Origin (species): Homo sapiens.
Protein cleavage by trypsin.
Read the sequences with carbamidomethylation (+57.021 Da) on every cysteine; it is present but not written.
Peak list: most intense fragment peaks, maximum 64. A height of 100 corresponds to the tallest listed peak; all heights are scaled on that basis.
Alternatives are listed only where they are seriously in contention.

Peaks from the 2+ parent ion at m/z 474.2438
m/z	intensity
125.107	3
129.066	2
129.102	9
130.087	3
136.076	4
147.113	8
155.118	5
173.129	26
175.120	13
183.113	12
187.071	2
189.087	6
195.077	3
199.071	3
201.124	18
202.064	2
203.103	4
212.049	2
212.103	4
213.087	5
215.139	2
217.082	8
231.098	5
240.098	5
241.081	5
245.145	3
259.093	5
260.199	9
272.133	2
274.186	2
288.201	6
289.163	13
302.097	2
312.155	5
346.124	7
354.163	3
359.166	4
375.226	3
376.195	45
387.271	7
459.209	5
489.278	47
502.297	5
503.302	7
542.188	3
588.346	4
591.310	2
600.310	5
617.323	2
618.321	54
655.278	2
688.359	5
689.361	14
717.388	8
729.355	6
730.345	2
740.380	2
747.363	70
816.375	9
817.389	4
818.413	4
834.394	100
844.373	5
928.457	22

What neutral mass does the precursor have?
By the relation M = (m/z − 1.00728) × 2, M is 946.473 Da.

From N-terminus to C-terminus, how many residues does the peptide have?
It has 9 residues.

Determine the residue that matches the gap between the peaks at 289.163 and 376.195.
For a gap of 87.032, the match is serine (S), with residue mass 87.032.

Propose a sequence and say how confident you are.
1. LSEELSGGR (confident, 99%)

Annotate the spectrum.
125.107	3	none
129.066	2	none
129.102	9	none
130.087	3	none
136.076	4	none
147.113	8	none
155.118	5	none
173.129	26	a2
175.120	13	y1
183.113	12	b2-H2O
187.071	2	none
189.087	6	internal-SE-CO
195.077	3	none
199.071	3	internal-SE-H2O
201.124	18	b2
202.064	2	none
203.103	4	none
212.049	2	none
212.103	4	none
213.087	5	none
215.139	2	none
217.082	8	internal-SE
231.098	5	internal-EE-CO
240.098	5	none
241.081	5	internal-EE-H2O
245.145	3	y5^2
259.093	5	internal-EE
260.199	9	none
272.133	2	y3-NH3
274.186	2	none
288.201	6	none
289.163	13	y3
302.097	2	none
312.155	5	b3-H2O
346.124	7	internal-SEE
354.163	3	none
359.166	4	y4-NH3
375.226	3	none
376.195	45	y4
387.271	7	none
459.209	5	b4
489.278	47	y5
502.297	5	none
503.302	7	none
542.188	3	none
588.346	4	none
591.310	2	none
600.310	5	y6-H2O
617.323	2	none
618.321	54	y6
655.278	2	none
688.359	5	none
689.361	14	none
717.388	8	none
729.355	6	y7-H2O
730.345	2	y7-NH3
740.380	2	none
747.363	70	y7
816.375	9	none
817.389	4	none
818.413	4	none
834.394	100	y8
844.373	5	none
928.457	22	none
Probably mixed in: QEADDIVR, 2+, precursor 473.24. Ions: 274.186 -> y2, 387.271 -> y3, 502.297 -> y4, 617.323 -> y5, 688.359 -> y6